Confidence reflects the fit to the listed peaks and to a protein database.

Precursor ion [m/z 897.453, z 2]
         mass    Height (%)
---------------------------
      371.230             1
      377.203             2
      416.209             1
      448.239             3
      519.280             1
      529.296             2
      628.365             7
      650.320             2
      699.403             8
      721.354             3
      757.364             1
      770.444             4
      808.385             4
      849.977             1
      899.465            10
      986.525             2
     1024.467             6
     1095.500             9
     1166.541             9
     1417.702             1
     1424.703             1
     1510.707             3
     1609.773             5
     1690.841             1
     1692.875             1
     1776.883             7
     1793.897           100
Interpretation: ALVSGK[Lactyl]AAESSAMAATEK, 90%
Mods: lactylation on K6; Elemental formula: C74H128N20O29S; Theoretical neutral mass: 1792.8877 Da; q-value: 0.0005; Protein: NADH dehydrogenase [ubiquinone] 1 alpha subcomplex subunit 7 (Ndufa7, Q9Z1P6); Location: 75-92; Measured neutral mass: 1792.891 Da; Stretches of unproven order: A1-L2, G5-K6, E9-S10, T16-K18
Matched peaks:
377.20 y3 +TEK
448.24 y4 +A
519.28 y5 +A
650.32 y6 +M
721.35 y7 +A
808.39 y8 +S
1024.47 y10 +ES
1095.50 y11 +A
1166.54 y12 +A
1510.71 y15 +SGK[Lactyl]
1609.77 y16 +V
371.23 b4
628.37 b6 +GK[Lactyl]
699.40 b7 +A
770.44 b8 +A
986.53 b10 +ES
1417.70 b15
1793.90 parent

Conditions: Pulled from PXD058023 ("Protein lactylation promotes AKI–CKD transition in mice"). Sample organism: Mus musculus. Sample conditions: material: kidney. Digestion enzyme: trypsin. Spectrometer: timsTOF Pro. Where isotope peaks gave a fragment's charge, it was converted to its singly charged m/z.